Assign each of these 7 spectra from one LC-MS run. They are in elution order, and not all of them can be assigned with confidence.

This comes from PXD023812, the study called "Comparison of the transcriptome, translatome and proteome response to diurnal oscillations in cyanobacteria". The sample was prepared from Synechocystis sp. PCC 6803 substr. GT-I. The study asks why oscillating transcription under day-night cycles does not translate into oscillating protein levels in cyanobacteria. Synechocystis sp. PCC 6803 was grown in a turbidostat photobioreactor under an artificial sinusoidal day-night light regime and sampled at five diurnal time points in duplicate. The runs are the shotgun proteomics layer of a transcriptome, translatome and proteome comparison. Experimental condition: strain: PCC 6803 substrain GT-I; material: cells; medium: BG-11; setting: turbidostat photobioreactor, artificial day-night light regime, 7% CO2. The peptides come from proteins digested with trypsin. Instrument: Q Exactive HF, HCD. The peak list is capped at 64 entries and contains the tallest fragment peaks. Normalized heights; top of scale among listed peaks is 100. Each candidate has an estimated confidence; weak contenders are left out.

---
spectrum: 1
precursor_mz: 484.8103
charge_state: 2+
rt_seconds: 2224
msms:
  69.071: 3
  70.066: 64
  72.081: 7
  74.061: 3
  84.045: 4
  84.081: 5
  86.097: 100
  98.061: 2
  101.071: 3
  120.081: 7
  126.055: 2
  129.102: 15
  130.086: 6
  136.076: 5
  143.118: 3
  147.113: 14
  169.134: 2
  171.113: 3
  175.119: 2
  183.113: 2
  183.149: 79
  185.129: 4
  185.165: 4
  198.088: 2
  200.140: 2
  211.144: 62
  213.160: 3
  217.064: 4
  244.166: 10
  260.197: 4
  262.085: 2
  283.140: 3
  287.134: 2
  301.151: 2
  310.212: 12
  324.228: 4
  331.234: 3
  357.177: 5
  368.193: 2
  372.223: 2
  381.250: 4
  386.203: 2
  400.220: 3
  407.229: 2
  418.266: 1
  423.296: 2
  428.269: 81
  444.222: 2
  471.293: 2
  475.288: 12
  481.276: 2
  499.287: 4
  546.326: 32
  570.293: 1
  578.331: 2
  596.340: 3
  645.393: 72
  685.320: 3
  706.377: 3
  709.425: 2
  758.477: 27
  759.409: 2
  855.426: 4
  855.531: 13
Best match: IPIVAGSALK (99%)
Formula: C45H81N11O12
Cleavages seen: 9 of 9
Termini: one end was not made by the enzyme
Peak annotations:
mz,ion
147.11,y1+
260.20,y2+
331.23,y3+
418.27,y4+
475.29,y5+
546.33,y6+
645.39,y7+
758.48,y8+
855.53,y9+
428.27,y9++
211.14,b2+
324.23,b3+
423.30,b4+
709.43,b8+
129.10,y1-H2O+
130.09,y1-NH3+
183.15,a2+
143.12,internal VA-CO
171.11,internal VA
185.13,internal AL
185.17,internal IV-CO
213.16,internal IV
287.13,internal AGSA
310.21,internal PIV
381.25,internal PIVA
70.07,immonium P
72.08,immonium V
84.08,immonium K-NH3
86.10,immonium L/I

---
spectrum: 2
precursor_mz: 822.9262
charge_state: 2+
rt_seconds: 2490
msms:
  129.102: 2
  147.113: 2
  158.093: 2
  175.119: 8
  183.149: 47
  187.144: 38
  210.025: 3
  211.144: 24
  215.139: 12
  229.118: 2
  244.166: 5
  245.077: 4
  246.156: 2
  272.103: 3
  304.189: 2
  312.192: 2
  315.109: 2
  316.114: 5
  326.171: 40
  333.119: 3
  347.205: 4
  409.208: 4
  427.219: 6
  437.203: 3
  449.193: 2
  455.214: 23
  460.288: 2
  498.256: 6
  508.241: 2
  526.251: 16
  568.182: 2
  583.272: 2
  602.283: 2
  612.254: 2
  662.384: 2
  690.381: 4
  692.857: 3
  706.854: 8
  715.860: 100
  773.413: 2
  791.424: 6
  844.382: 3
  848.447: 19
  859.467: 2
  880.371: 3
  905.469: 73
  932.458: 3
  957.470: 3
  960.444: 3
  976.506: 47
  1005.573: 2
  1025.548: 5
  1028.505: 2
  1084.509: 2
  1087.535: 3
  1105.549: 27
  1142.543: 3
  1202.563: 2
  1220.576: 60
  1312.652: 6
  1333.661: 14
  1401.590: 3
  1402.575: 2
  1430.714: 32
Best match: TIPLDEAGGT(fo)TTLTAR (40%); alternatively TIPLDEAGGTT(fo)TLTAR (30%); alternatively TIPLDEAGGTTT(fo)LTAR (15%)
The fragments leave the site open.
Peak annotations for the first candidate:
mz,ion
175.12,y1+
246.16,y2+
347.21,y3+
460.29,y4+
662.38,y6+
791.42,y7+
848.45,y8+
905.47,y9+
976.51,y10+
1105.55,y11+
1220.58,y12+
1333.66,y13+
1430.71,y14+
715.86,y14++
215.14,b2+
312.19,b3+
1084.51,b11+
158.09,y1-NH3+
773.41,y7-H2O+
1087.54,y11-H2O+
1202.56,y12-H2O+
602.28,y12-NH3++
706.85,y14-H2O++
187.14,a2+
183.15,internal IP-CO
211.14,internal IP
229.12,internal LD
245.08,internal DE
316.11,internal DEA
326.17,internal PLD
455.21,internal PLDE
526.25,internal PLDEA
583.27,internal PLDEAG

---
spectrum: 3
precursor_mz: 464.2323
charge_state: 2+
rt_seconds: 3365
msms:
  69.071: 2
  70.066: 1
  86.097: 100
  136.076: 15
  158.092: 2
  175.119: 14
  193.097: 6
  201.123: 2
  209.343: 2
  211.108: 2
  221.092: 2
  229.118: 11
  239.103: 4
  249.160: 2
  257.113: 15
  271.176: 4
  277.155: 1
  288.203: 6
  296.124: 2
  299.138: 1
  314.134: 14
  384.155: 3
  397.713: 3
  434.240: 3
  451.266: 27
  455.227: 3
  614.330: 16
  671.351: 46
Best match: (fo)-DIGYYLR (85%)
Formula: C43H62N10O13
Cleavages seen: 5 of 6
Peak annotations:
mz,ion
175.12,y1+
288.20,y2+
451.27,y3+
614.33,y4+
671.35,y5+
257.11,b2+
314.13,b3+
158.09,y1-NH3+
271.18,y2-NH3+
434.24,y3-NH3+
239.10,b2-H2O+
296.12,b3-H2O+
229.12,a2+
455.23,parent-H2O++
193.10,internal GY-CO
221.09,internal GY
249.16,internal YL-CO
277.16,internal YL
384.16,internal GYY
86.10,immonium L/I
136.08,immonium Y

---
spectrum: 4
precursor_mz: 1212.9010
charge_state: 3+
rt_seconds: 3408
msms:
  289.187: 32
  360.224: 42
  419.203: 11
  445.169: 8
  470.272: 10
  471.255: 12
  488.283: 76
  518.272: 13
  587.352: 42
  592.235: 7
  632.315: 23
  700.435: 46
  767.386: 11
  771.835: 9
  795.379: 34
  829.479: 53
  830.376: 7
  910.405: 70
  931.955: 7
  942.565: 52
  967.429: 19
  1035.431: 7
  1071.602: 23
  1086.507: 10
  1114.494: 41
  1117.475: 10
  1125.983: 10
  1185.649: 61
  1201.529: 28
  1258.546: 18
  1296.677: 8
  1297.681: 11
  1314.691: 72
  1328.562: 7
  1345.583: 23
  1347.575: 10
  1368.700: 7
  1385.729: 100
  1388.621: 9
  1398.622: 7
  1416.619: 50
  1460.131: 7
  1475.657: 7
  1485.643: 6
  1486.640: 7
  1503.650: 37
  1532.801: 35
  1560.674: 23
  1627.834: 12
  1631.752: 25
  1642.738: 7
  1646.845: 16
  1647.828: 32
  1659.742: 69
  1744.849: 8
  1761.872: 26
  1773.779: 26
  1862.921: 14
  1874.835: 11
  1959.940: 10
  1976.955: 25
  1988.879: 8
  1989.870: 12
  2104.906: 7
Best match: FDRVNYN(deam)GFSGSASGVNTNNFAENELELVQAAAK picked at isotope +2 (90%)
Formula: C157H236N44O56
Cleavages seen: 29 of 33
Peak annotations:
mz,ion
289.19,y3+
360.22,y4+
488.28,y5+
587.35,y6+
700.44,y7+
829.48,y8+
942.57,y9+
1071.60,y10+
1185.65,y11+
1314.69,y12+
1385.73,y13+
1532.80,y14+
1646.85,y15+
419.20,b3+
518.27,b4+
632.32,b5+
795.38,b6+
910.41,b7+
967.43,b8+
1114.49,b9+
1201.53,b10+
1258.55,b11+
1345.58,b12+
1416.62,b13+
1503.65,b14+
1560.67,b15+
1659.74,b16+
830.38,b16++
1773.78,b17+
1874.84,b18+
1988.88,b19+
471.26,y5-NH3+
1296.68,y12-H2O+
1368.70,y13-NH3+
1328.56,b12-NH3+
1485.64,b14-H2O+
771.84,b15-H2O++
767.39,a6+
1086.51,a9+
1388.62,a13+
1475.66,a14+
1631.75,a16+
1297.68,y12-H2O+ isotope
1486.64,b14-H2O+ isotope
1989.87,b19+ isotope

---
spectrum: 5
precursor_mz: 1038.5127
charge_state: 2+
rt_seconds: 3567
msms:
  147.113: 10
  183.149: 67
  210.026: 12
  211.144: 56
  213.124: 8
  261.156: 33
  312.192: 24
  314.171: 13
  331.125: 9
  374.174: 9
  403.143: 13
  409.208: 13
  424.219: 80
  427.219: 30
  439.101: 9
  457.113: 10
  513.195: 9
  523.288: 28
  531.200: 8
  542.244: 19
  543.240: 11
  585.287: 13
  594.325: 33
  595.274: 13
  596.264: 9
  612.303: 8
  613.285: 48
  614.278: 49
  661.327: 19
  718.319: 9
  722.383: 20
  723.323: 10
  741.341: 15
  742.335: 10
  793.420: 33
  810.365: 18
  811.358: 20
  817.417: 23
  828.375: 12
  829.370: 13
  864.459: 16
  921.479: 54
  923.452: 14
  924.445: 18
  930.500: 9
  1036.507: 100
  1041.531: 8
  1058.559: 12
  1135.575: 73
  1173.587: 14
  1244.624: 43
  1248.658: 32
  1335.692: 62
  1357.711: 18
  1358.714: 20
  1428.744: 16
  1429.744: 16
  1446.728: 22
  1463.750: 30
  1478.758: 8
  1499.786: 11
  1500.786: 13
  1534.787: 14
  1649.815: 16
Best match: IMEMAAAIADQLGVTEQQR picked at isotope +1 (90%)
Formula: C86H147N25O30S2
Cleavages seen: 10 of 18
Peak annotations:
mz,ion
661.33,y5+
817.42,y7+
930.50,y8+
1058.56,y9+
1173.59,y10+
1244.62,y11+
1357.71,y12+
1428.74,y13+
1499.79,y14+
374.17,b3+
718.32,b7+
1041.53,y9-NH3+
1358.71,y12+ isotope
1429.74,y13+ isotope
1500.79,y14+ isotope

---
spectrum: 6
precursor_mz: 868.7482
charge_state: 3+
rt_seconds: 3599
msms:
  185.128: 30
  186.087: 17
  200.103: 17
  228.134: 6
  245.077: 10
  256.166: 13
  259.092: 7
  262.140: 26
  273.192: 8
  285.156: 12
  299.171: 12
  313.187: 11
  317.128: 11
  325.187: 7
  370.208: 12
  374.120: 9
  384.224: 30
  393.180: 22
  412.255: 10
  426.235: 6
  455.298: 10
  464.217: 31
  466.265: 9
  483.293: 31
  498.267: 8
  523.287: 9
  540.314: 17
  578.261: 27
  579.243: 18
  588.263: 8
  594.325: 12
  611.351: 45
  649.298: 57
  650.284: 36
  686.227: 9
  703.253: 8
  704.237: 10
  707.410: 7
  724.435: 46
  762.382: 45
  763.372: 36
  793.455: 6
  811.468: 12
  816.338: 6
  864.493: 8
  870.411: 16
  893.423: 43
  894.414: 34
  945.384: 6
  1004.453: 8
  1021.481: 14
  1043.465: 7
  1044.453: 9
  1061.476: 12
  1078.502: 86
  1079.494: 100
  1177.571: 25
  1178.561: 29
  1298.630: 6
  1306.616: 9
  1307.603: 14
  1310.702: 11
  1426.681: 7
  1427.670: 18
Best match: AIAQVGAISAGN(deam)DEEVGQMIANAMDK (95%)
Formula: C107H178N30O41S2
Cleavages seen: 19 of 25
Peak annotations:
mz,ion
262.14,y2+
393.18,y3+
464.22,y4+
578.26,y5+
649.30,y6+
762.38,y7+
893.42,y8+
1021.48,y9+
1078.50,y10+
1177.57,y11+
1306.62,y12+
1061.48,y21++
185.13,b2+
256.17,b3+
384.22,b4+
483.29,b5+
540.31,b6+
611.35,b7+
724.44,b8+
811.47,b9+
1298.63,b14+
1427.67,b15+
1004.45,y9-NH3+
466.27,b5-NH3+
523.29,b6-NH3+
594.33,b7-NH3+
707.41,b8-NH3+
793.46,b9-H2O+
864.49,b10-H2O+
455.30,a5+
186.09,internal GQ
200.10,internal AQ
228.13,internal QV
245.08,internal DE
259.09,internal EE
285.16,internal QVG
299.17,internal AQV
313.19,internal IAQ
317.13,internal GQM
370.21,internal IANA
374.12,internal DEE
412.26,internal IAQV

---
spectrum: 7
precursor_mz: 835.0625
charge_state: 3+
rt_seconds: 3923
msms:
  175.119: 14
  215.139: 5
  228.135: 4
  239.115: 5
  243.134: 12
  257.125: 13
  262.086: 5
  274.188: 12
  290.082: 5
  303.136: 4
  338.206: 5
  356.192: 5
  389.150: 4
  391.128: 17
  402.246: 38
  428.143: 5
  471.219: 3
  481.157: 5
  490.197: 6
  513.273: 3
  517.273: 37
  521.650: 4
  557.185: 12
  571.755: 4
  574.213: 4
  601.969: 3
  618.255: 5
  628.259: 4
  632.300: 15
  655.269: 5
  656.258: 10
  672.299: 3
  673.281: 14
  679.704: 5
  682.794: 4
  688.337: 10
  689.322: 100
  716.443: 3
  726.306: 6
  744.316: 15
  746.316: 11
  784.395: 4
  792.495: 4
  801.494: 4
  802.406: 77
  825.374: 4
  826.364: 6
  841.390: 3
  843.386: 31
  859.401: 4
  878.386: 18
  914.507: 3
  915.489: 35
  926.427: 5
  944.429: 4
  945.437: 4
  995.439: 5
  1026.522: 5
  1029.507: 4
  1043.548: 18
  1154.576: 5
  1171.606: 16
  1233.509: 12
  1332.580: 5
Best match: N(deam)SAGNEVAVTC(cam)EVQQLLGDN(deam)QVR (75%); alternatively NSAGN(deam)EVAVTC(cam)EVQQLLGDN(deam)QVR (20%)
The fragments leave the site open.
Peak annotations for the first candidate:
mz,ion
175.12,y1+
274.19,y2+
402.25,y3+
517.27,y4+
632.30,y5+
689.32,y6+
802.41,y7+
915.49,y8+
1043.55,y9+
1171.61,y10+
574.21,b6+
673.28,b7+
744.32,b8+
843.39,b9+
944.43,b10+
1233.51,b12+
1332.58,b13+
672.30,y6-NH3+
784.40,y7-H2O+
1026.52,y9-NH3+
513.27,y9-H2O++
1154.58,y10-NH3+
428.14,b5-NH3+
557.19,b6-NH3+
655.27,b7-H2O+
656.26,b7-NH3+
726.31,b8-H2O+
825.37,b9-H2O+
826.36,b9-NH3+
926.43,b10-H2O+
228.14,internal VQ
257.13,internal QQ
262.09,internal TC(cam)
290.08,internal C(cam)E
356.19,internal VQQ
389.15,internal C(cam)EV
391.13,internal TC(cam)E
490.20,internal VTC(cam)E
945.44,b10+ isotope